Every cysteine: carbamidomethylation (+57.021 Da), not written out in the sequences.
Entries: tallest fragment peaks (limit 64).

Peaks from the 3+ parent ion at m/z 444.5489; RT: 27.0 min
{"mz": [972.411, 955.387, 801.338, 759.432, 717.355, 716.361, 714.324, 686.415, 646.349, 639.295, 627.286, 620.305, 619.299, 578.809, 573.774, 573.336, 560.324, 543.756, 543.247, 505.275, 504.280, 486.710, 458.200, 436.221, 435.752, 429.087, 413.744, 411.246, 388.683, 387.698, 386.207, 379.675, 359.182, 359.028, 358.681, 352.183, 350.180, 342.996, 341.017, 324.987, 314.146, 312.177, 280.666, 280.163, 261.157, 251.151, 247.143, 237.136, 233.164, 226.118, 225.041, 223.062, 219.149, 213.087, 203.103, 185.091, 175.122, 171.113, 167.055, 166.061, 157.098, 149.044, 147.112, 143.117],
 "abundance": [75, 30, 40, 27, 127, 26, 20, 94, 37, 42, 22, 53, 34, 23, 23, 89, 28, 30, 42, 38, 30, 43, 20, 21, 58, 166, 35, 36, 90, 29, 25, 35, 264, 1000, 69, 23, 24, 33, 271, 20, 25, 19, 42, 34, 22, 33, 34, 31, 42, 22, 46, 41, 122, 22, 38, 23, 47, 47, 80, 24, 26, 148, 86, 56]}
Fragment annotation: y1 +K 147.112 | y6 714.324 | y7 +S 801.338 | y8^2 +N 458.200 | y9 +G 972.411 | y9^2 486.710 | y10^2 +L 543.247 | b2 +VF 247.143 | y9-NH3 955.387 | a2 219.149
Peptide: VFLGNSDNNSHK, 90%
Modified residues: none
Formula: C56H86N18O20
Mass error: -1.3 ppm
Intensity explained: 12%
Observed mass: 1330.625 Da
Stretches of unproven order: V1-F2, D7-H11

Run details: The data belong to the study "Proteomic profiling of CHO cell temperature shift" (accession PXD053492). The analysed material came from Cricetulus griseus. Sample details: strain: CHO-K1 (monoclonal antibody producing); material: cells; medium: SFM-II; treatment: temperature shift to 31 °C. Proteolysis: trypsin. Setup: Orbitrap Eclipse, HCD.